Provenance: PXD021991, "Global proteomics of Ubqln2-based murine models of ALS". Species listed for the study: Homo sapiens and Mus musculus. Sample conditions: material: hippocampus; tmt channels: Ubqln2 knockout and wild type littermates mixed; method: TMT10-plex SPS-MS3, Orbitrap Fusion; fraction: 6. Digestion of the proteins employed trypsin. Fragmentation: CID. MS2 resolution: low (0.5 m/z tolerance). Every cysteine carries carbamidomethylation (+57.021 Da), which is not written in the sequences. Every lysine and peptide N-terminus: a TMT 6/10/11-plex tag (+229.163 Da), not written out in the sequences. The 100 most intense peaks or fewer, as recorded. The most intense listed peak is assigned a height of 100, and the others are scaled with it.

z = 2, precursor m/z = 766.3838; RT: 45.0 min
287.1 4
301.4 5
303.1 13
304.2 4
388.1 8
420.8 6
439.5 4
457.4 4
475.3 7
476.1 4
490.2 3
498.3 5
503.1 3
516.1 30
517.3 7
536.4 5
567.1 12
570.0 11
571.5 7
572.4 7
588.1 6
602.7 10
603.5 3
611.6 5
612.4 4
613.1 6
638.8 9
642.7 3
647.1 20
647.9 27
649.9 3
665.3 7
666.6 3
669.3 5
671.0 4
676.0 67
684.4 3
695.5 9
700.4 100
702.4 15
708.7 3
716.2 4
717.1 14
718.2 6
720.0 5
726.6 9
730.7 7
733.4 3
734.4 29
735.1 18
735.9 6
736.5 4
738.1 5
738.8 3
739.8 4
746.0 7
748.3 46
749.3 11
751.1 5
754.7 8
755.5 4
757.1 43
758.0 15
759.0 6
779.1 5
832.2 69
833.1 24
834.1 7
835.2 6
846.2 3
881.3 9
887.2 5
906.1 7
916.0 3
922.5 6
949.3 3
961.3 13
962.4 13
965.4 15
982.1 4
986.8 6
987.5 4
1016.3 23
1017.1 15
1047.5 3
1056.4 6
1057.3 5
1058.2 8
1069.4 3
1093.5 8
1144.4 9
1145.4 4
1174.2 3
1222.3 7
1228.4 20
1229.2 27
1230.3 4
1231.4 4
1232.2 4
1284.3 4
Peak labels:
567.1 y5
735.1 y7 +PA
832.2 y8 +P
1016.3 y10 +PS
1144.4 y11 +Q
1231.4 y12 +S
388.1 b2 +AS
516.1 b3 +Q
613.1 b4 +P
700.4 b5 +S
965.4 b8 +PPA
1093.5 b9 +Q
1222.3 b10 +E
717.1 y7-H2O
498.3 b3-H2O
757.1 precursor-H2O 2+
517.3 b3 isotope
833.1 y8 isotope
1017.1 y10 isotope
1145.4 y11 isotope
1232.2 y12 isotope
Putative peptide: ASQPSPPAQEAGY (near certain)
Modified residues: only the fixed ones | Formula: C64[13C]4H103N16[15N]O23 | Mass error: +0.9 ppm | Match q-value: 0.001 | Source protein: Microtubule-associated protein 2 (Map2, P20357) | Cleavage: one end was not made by the enzyme | Order not shown by the fragments: P7-A8, A11-Y13